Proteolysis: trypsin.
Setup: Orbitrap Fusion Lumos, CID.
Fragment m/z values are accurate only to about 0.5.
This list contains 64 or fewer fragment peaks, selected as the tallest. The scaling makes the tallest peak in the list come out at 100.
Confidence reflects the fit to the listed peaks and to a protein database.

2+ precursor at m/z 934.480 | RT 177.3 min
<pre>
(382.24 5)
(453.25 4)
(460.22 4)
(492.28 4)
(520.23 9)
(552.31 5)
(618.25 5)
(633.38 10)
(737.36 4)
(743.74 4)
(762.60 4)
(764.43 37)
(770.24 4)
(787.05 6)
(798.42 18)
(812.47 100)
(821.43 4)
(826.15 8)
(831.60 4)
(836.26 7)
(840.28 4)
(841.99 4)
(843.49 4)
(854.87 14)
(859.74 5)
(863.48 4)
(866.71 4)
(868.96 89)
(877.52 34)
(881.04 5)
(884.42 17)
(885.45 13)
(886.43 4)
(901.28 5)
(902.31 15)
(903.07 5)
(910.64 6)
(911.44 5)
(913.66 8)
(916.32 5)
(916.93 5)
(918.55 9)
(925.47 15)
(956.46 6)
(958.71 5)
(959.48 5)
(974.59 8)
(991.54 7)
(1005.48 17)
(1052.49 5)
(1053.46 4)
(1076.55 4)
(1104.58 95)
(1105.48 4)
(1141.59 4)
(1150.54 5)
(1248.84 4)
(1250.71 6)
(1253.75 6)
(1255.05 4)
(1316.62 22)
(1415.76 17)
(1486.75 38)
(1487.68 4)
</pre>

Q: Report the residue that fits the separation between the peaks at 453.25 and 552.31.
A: That is a gap of 99.06, so it matches valine (V) (residue mass 99.07).

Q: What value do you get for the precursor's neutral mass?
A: By the relation M = (m/z − 1.00728) × 2, M is 1866.945 Da.

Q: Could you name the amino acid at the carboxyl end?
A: L/I = leucine or isoleucine.

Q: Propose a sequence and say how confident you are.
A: (tmt)-TESASGDQVPDVAHLL, confident, 99%

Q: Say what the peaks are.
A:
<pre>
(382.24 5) [y3]
(453.25 4) [y4]
(460.22 4) [b2]
(492.28 4) [?]
(520.23 9) [?]
(552.31 5) [y5]
(618.25 5) [b4]
(633.38 10) [?]
(737.36 4) [?]
(743.74 4) [?]
(762.60 4) [?]
(764.43 37) [y7]
(770.24 4) [?]
(787.05 6) [?]
(798.42 18) [?]
(812.47 100) [b14^2]
(821.43 4) [?]
(826.15 8) [?]
(831.60 4) [?]
(836.26 7) [?]
(840.28 4) [?]
(841.99 4) [?]
(843.49 4) [?]
(854.87 14) [?]
(859.74 5) [?]
(863.48 4) [y8]
(866.71 4) [?]
(868.96 89) [b15^2]
(877.52 34) [b7]
(881.04 5) [?]
(884.42 17) [?]
(885.45 13) [?]
(886.43 4) [?]
(901.28 5) [?]
(902.31 15) [?]
(903.07 5) [?]
(910.64 6) [?]
(911.44 5) [?]
(913.66 8) [?]
(916.32 5) [?]
(916.93 5) [?]
(918.55 9) [?]
(925.47 15) [p-H2O^2]
(956.46 6) [?]
(958.71 5) [?]
(959.48 5) [?]
(974.59 8) [y9-NH3]
(991.54 7) [y9]
(1005.48 17) [b8]
(1052.49 5) [?]
(1053.46 4) [?]
(1076.55 4) [a9]
(1104.58 95) [b9]
(1105.48 4) [b9+i]
(1141.59 4) [?]
(1150.54 5) [?]
(1248.84 4) [?]
(1250.71 6) [y12]
(1253.75 6) [?]
(1255.05 4) [?]
(1316.62 22) [b11]
(1415.76 17) [b12]
(1486.75 38) [b13]
(1487.68 4) [b13+i]
</pre>